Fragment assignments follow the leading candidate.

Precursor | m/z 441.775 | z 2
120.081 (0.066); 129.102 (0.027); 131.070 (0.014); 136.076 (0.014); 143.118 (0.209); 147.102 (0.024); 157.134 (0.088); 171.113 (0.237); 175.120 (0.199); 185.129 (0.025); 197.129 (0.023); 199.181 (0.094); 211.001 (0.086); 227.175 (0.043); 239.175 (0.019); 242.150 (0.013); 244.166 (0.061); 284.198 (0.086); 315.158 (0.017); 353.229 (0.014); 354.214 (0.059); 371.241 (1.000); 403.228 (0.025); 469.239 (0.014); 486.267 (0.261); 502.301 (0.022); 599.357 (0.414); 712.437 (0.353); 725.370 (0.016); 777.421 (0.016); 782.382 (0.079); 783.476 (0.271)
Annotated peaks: 175.120 [y1 +R]; 371.241 [y3 +PV]; 486.267 [y4 +D]; 599.357 [y5 +L]; 712.437 [y6 +I]; 783.476 [y7 +A]; 171.113 [b2 +VA]; 284.198 [b3 +I]; 353.229 [y3-H2O]; 354.214 [y3-NH3]; 469.239 [y4-NH3]; 143.118 [a2]; 157.134 [int(AI-CO)]; 185.129 [int(AI)]; 197.129 [int(PV)]; 199.181 [int(IL-CO)]; 227.175 [int(IL)]
Suggested sequence: VAILDPVR
Match confidence: confident, 99%
Mods: none
Formula: C40H71N11O11
Monoisotopic mass: 881.5335 Da
Intensity explained: 87%
Backbone bonds with an ion: 6 of 7
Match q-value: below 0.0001
Taxon: Brucella abortus
Order taken from the database: P6-V7

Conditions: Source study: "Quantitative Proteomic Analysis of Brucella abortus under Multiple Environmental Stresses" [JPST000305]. The sample under study is from Brucella abortus. Sample conditions: strain: 104-M; material: cells. Digest: trypsin. The peptides were measured on Q Exactive.